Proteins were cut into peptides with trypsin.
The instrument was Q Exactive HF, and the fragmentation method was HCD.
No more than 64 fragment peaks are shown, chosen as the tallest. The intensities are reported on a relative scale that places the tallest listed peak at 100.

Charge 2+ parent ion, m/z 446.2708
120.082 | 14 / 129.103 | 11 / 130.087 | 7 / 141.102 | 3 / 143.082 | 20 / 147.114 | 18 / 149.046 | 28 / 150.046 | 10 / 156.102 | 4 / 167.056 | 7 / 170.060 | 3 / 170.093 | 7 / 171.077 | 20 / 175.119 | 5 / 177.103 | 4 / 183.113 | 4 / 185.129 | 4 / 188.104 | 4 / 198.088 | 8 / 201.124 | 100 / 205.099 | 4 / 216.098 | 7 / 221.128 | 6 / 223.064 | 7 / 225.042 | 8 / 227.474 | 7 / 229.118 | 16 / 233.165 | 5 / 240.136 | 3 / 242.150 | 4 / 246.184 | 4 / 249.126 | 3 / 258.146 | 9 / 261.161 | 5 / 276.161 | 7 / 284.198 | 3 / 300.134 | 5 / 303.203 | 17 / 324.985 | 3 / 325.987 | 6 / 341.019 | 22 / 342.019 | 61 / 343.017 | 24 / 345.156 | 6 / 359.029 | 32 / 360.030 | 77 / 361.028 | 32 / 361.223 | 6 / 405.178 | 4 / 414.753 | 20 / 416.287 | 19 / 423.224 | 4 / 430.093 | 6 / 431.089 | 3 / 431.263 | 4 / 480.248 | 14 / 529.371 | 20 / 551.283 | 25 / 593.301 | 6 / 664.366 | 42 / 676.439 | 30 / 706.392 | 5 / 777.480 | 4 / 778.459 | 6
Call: [+57.0215]-GTFLLGVK
Conf.: 85%
PTMs: carbamidomethylation on the N-terminus | Elemental formula: C42H70N10O11 | Calculated mass: 890.5226 Da | Mass error: +5.0 ppm | Share of listed intensity explained: 19% | Bonds covered: 7 of 7 | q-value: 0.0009 | Measured neutral mass: 890.527 Da
Peaks accounted for: y6 at 676.439 | y5 at 529.371 | y4 at 416.287 | y1 at 147.114 | y3 at 303.203 | immonium F at 120.082 | y1-H2O at 129.103 | b2-H2O at 198.088 | y1-NH3 at 130.087 | b2 at 216.098 | b3-H2O at 345.156 | y7 at 777.480 | a2 at 188.104 | y2 at 246.184